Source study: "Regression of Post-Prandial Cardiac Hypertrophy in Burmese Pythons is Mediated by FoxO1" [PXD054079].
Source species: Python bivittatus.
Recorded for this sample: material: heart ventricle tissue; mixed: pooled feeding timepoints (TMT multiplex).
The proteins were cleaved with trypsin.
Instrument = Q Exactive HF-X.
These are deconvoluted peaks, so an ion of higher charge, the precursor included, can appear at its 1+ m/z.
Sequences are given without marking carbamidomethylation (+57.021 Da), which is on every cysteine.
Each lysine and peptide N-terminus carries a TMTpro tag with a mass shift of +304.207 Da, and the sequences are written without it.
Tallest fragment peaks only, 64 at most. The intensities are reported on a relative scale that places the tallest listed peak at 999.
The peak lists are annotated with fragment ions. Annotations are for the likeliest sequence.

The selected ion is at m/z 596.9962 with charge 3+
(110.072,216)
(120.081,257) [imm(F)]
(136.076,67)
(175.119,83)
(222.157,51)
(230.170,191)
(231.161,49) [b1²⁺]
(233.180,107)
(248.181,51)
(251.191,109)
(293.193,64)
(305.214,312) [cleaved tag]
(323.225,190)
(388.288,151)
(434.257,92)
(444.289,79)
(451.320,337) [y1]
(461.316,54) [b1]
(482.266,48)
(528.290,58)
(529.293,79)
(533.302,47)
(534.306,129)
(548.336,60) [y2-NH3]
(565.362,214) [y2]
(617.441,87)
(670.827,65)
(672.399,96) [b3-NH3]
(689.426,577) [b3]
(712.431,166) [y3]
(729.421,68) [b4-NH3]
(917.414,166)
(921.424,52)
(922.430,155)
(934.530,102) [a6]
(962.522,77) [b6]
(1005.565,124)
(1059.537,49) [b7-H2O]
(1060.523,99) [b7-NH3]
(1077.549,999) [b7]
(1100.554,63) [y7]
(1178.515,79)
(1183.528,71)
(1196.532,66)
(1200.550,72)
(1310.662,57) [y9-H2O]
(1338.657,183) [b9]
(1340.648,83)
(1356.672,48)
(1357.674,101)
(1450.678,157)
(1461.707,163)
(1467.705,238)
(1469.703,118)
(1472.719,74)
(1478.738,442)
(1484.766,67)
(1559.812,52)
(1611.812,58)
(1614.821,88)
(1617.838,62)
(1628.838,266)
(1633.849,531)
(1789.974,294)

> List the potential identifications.
RLDGSEDFNK - firm

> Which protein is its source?
Fibrinogen gamma chain (FGG, A0A9F3QUW8), residues 218 to 227.

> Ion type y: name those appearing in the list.
y1, y2, y3 and y7.

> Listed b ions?
b1, b3, b6, b7 and b9.